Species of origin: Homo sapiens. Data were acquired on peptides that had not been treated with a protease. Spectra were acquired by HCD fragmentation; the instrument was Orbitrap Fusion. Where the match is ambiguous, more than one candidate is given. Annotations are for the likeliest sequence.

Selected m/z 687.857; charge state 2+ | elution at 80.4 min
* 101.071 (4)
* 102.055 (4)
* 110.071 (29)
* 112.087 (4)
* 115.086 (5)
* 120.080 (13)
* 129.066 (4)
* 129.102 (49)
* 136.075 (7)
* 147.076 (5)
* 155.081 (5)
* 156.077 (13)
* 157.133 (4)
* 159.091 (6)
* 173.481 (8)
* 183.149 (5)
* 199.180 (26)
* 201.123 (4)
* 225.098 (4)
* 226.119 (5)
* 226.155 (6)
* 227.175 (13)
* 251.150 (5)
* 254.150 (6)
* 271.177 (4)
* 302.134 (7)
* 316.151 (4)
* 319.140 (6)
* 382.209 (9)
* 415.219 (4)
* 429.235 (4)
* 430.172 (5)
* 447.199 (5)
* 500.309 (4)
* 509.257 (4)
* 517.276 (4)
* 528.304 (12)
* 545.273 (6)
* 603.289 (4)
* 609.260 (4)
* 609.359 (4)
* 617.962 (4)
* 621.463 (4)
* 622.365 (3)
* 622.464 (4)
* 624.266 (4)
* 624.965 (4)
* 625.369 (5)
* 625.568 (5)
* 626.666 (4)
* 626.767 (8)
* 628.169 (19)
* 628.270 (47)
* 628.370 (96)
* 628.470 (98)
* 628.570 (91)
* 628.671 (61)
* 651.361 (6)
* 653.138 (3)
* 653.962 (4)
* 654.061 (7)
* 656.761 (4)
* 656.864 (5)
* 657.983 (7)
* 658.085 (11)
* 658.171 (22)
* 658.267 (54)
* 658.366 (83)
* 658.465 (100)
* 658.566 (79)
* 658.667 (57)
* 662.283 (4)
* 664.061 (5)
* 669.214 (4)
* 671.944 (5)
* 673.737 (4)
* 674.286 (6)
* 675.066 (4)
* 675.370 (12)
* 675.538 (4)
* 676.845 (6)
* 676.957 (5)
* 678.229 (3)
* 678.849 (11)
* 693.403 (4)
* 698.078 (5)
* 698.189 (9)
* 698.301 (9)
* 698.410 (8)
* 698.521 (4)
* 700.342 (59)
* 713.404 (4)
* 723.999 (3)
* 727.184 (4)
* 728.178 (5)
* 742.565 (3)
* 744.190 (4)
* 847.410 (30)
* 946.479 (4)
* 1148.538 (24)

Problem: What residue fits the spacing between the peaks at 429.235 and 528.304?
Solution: Subtraction gives 99.069, which matches the residue mass of valine (V) (99.068).

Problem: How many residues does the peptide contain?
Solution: It has 12 residues.

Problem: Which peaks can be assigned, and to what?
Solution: 156.077 = y1, 319.140 = y2, 447.199 = y3, 603.289 = y5, 700.342 = y6, 847.410 = y7, 946.479 = y8, 1148.538 = y10, 227.175 = b2, 429.235 = b4, 528.304 = b5, 675.370 = b6, 430.172 = y3-NH3, 199.180 = a2, 500.309 = a5, 678.849 = p-H2O++, 101.071 = immonium Q, 110.071 = immonium H, 120.080 = immonium F, 136.075 = immonium Y

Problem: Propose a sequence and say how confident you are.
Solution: LLSDVFPGVQYH [99%]

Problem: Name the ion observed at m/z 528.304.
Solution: The ion b5 gives the peak at m/z 528.304; it corresponds to the first 5 residues (LLSDV), charge 1+.

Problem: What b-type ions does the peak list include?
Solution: b2, b4, b5 and b6.